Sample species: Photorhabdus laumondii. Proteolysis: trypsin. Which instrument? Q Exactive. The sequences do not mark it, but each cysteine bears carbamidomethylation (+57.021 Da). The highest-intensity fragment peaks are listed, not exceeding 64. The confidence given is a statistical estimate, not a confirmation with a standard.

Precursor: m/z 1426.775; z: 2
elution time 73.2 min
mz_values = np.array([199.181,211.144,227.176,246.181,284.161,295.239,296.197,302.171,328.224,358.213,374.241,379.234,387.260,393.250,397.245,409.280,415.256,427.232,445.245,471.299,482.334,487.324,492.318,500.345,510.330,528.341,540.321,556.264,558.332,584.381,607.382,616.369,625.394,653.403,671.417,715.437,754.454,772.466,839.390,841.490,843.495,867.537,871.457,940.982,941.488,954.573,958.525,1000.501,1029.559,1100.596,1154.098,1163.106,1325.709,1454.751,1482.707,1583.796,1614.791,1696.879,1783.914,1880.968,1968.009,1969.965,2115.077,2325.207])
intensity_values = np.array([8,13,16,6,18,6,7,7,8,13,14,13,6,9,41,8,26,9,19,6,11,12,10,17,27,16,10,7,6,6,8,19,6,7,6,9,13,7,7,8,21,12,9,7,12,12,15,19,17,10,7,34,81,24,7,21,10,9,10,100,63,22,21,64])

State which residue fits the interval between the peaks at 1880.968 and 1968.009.
Here the gap is 87.041, a match for serine (S) with its residue mass of 87.032.

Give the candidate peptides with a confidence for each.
{"LLTSLPLFSPSLEEPQAADQVEIQVK": 0.99}

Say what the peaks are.
y17 1880.968; y12 1325.709; y21 2325.207; y18 1968.009; b4-H2O 397.245; y21^2 1163.106; b5-H2O 510.330; b4 415.256; y13 1454.751; y14 1583.796; y7 843.495; y19 2115.077; PLFS internal 445.245; y5 616.369; LTS-H2O internal 284.161; a5 500.345; y9 1029.559; b5 528.341; b2 227.176; y8 958.525; y3 374.241; LP internal 211.144; PLF internal 358.213; y4 487.324; y8-NH3 941.488; b8-H2O 867.537; b9-H2O 954.573; y10 1100.596; y16 1783.914; y6 715.437; y15 1696.879; b3 328.224; a2 199.181; b6-H2O 607.382; y17^2 940.982; LTS internal 302.171; y21-H2O^2 1154.098; PSLEE internal 556.264; b6 625.394; a4 387.260; LPLF internal 471.299; y2 246.181

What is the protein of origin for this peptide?
tRNA uridine 5-carboxymethylaminomethyl modification enzyme MnmG (mnmG, Q7NA86), residues 522 to 547.

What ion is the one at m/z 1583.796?
You are looking at y14 at m/z 1583.796, which corresponds to the last 14 residues (EEPQAADQVEIQVK), charge 1+.